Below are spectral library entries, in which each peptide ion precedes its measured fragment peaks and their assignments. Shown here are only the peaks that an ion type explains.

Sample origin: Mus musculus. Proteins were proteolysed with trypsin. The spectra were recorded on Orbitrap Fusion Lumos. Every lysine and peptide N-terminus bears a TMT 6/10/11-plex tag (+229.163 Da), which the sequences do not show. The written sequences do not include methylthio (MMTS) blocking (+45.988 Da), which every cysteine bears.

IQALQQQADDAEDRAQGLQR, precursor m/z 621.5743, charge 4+
(101.071;13) <immonium Q>
(175.118;9) <y1>
(230.169;11) <intact tag>
(242.149;3) <int(LQ)>
(257.124;6) <int(QQ)>
(286.150;3) <y2-NH3>
(315.259;4) <a1>
(343.254;12) <b1>
(414.743;17) <y7^2>
(471.312;33) <b2>
(472.256;9) <y8^2>
(473.282;6) <y4>
(514.354;11) <a3>
(536.778;4) <y9^2>
(542.349;100) <b3>
(572.296;34) <y10^2>
(601.342;3) <y5>
(627.438;5) <a4>
(629.809;25) <y11^2>
(655.433;55) <b4>
(672.378;6) <y6>
(678.811;3) <y12-NH3^2>
(687.323;27) <y12^2>
(722.842;49) <y13^2>
(755.496;3) <a5>
(777.865;7) <y14-H2O^2>
(778.360;18) <y14-NH3^2>
(783.492;25) <b5>
(786.870;26) <y14^2>
(811.451;3) <y7-NH3>
(841.894;7) <y15-H2O^2>
(842.389;18) <y15-NH3^2>
(850.900;19) <y15^2>
(906.418;12) <y16-NH3^2>
(911.551;6) <b6>
(914.929;5) <y16^2>
Match probability: 99%

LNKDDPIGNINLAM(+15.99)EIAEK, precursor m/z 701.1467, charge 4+
(200.139;4) <int(NI-CO)>
(219.079;6) <int(AM(+15.99))>
(228.134;6) <int(NI)>
(230.170;44) <intact tag>
(249.090;4) <int(M(+15.99)E-CO)>
(259.074;5) <int(M(+15.99)E-H2O)>
(277.085;14) <int(M(+15.99)E)>
(348.122;7) <int(AM(+15.99)E)>
(376.275;43) <y1>
(390.169;4) <int(M(+15.99)EI)>
(465.294;9) <b4^2>
(487.308;5) <y2-H2O>
(505.318;54) <y2>
(522.808;73) <b5^2>
(571.334;11) <b6^2>
(576.355;94) <y3>
(627.876;29) <b7^2>
(656.387;18) <b8^2>
(689.439;26) <y4>
(713.408;81) <b9^2>
(769.950;35) <b10^2>
(800.471;5) <y5-H2O>
(818.478;19) <y5>
(826.971;100) <b11^2>
(883.512;26) <b12^2>
(901.518;16) <y6-CH4SO>
(910.520;6) <b13-NH3^2>
(919.031;22) <b13^2>
(929.580;4) <b4>
(965.516;8) <y6>
(972.554;6) <y7-CH4SO>
(992.547;3) <b14^2>
(1036.553;3) <y7>
(1044.607;16) <b5>
(1057.069;4) <b15^2>
(1057.571;8) <b15^2 M+1>
Match probability: 99%